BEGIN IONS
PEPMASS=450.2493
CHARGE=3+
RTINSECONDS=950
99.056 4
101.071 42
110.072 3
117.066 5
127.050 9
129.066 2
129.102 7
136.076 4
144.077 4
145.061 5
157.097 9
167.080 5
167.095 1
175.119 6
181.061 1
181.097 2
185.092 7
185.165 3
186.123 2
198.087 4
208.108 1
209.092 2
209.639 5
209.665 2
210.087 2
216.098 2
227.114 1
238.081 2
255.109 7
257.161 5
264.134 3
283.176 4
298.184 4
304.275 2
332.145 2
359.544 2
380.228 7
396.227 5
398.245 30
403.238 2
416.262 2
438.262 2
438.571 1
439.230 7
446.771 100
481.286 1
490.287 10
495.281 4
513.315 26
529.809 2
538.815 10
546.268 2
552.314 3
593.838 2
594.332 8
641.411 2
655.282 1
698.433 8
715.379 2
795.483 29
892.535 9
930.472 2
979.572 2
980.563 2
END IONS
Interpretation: GSQPSPPGKPLQR [99%]
Elemental formula: C58H97N19O18
Calculated monoisotopic mass: 1347.7259 Da
Mass error: +0.1 ppm
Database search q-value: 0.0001
Protein match: Uncharacterized protein (TGGT1_261740, S7UYC6)
Residues: 95-107
Order not shown by the fragments: G1-S2, L11-Q12
Labelled peaks: 446.77 (y8++) | 101.07 (Imm-Q) | 398.25 (y7++) | 795.48 (y7) | 513.32 (y4) | 490.29 (y9++) | 538.82 (y10++) | 157.10 (internal-PS-CO) | 892.54 (y8) | 127.05 (b2-H2O) | 698.43 (y6) | 594.33 (y11-NH3++) | 380.23 (internal-PPGK) | 185.09 (internal-PS) | 255.11 (b3-H2O) | 175.12 (y1) | 257.16 (y4++) | 117.07 (a2) | 145.06 (b2) | 167.08 (internal-PS-H2O) | 283.18 (internal-PGK) | 198.09 (internal-SQ-H2O) | 186.12 (internal-GK) | 593.84 (y11-H2O++) | 979.57 (y9) | 416.26 (y3) | 641.41 (y5) | 529.81 (y10-H2O++) | 359.54 (y10+++) | 216.10 (internal-SQ) | 438.26 (y8-NH3++) | 481.29 (y9-H2O++)

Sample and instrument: Sample from Toxoplasma gondii GT1. The peptides come from proteins digested with trypsin. The spectra were recorded on Q Exactive.